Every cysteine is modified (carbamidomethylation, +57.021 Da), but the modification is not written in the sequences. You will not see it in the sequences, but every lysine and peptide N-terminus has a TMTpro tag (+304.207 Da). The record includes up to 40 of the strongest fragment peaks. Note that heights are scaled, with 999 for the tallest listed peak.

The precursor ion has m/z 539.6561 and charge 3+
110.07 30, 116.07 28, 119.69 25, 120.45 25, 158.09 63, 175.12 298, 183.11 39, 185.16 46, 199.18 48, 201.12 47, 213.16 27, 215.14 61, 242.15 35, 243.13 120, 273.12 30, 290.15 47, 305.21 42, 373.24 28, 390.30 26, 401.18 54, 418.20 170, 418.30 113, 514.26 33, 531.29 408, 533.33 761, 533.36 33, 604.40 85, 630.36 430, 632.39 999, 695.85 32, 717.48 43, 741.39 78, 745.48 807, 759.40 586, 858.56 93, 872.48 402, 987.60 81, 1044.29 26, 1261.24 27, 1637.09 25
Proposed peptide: IDVLLEVLQDR
Confidence: 99%
Modified residues: only the fixed ones
Theoretical neutral mass: 1615.9470 Da
Precursor error: -0.3 ppm
Matched intensity: 93%
Bonds covered: 10 of 10
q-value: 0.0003
Protein match: LOW QUALITY PROTEIN: coiled-coil domain-containing protein 141 (CCDC141, A0A9F2N2T5)
Residues: 220-230
Measured neutral mass: 1615.946 Da
Order taken from the database: none
Fragment ions:
110.07 30 "none", 116.07 28 "none", 119.69 25 "none", 120.45 25 "none", 158.09 63 "y1-17", 175.12 298 "y1", 183.11 39 "none", 185.16 46 "internal VL-28", 199.18 48 "none", 201.12 47 "none", 213.16 27 "internal VL", 215.14 61 "internal LE-28", 242.15 35 "internal LQ", 243.13 120 "internal LE", 273.12 30 "y2-17", 290.15 47 "y2", 305.21 42 "intact tag", 373.24 28 "none", 390.30 26 "a1", 401.18 54 "y3-17", 418.20 170 "y3", 418.30 113 "b1", 514.26 33 "y4-17", 531.29 408 "y4", 533.33 761 "b2", 533.36 33 "none", 604.40 85 "a3", 630.36 430 "y5", 632.39 999 "b3", 695.85 32 "none", 717.48 43 "a4", 741.39 78 "y6-18", 745.48 807 "b4", 759.40 586 "y6", 858.56 93 "b5", 872.48 402 "y7", 987.60 81 "b6", 1044.29 26 "none", 1261.24 27 "none", 1637.09 25 "none"

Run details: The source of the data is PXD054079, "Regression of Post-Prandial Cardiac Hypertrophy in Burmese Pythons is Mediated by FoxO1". The sample under study is from Python bivittatus. The protease used was trypsin. Spectrometer: Q Exactive HF-X. The software merged each recognised isotope cluster into one peak at charge 1.